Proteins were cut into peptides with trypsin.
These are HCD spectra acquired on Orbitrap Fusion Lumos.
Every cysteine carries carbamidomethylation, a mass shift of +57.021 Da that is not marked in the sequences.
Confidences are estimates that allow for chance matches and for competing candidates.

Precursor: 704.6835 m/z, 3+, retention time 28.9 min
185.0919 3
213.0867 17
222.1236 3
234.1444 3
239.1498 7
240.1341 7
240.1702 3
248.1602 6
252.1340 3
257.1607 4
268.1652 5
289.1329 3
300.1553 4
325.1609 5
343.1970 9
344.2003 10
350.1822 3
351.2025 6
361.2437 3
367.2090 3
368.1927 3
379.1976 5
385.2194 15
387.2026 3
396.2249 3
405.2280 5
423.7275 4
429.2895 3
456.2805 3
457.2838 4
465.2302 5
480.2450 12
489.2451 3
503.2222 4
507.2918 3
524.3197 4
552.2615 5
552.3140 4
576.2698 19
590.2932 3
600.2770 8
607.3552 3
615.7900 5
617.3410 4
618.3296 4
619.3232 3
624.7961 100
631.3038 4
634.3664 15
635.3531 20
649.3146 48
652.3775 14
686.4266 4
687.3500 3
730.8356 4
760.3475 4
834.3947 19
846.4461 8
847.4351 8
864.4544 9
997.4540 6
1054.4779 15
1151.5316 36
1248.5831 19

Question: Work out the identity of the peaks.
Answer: [(624.7961, "y13++"), (649.3146, "y7"), (1151.5316, "y12"), (635.3531, "b6-NH3"), (1248.5831, "y13"), (834.3947, "y9"), (576.2698, "y12++"), (213.0867, "int. PD"), (1054.4779, "y11"), (634.3664, "b6-H2O"), (385.2194, "b3"), (652.3775, "b6"), (480.2450, "int. PGIPD"), (864.4544, "b8"), (847.4351, "b8-NH3"), (600.2770, "int. PPGYGQ"), (846.4461, "b8-H2O"), (240.1341, "b2-NH3"), (239.1498, "b2-H2O"), (997.4540, "y10"), (268.1652, "int. PGI"), (615.7900, "y13-H2O++"), (465.2302, "y5"), (552.2615, "y6"), (325.1609, "y7++"), (631.3038, "y7-H2O"), (760.3475, "y8-NH3"), (503.2222, "int. PGYGQ"), (730.8356, "y15++"), (257.1607, "b2"), (423.7275, "b8-H2O++"), (252.1340, "int. PPG"), (367.2090, "b3-H2O"), (368.1927, "b3-NH3"), (234.1444, "y2"), (185.0919, "int. PS"), (396.2249, "int. QPGI")]

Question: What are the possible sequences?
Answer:
1. QKQPGIPDPPGYGQPSSGSSK [99%]

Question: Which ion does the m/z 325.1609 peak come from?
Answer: Peak at m/z 325.1609, assigned y7++: the last 7 residues (PSSGSSK), charge 2+.

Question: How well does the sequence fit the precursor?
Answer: Against the calculated m/z of 704.6834, the error is +0.2 ppm.

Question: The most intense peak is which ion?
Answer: m/z 624.7961 corresponds to y13++, i.e. the last 13 residues (PPGYGQPSSGSSK), charge 2+.

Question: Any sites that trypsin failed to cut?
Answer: Yes: after K2 (1 in all).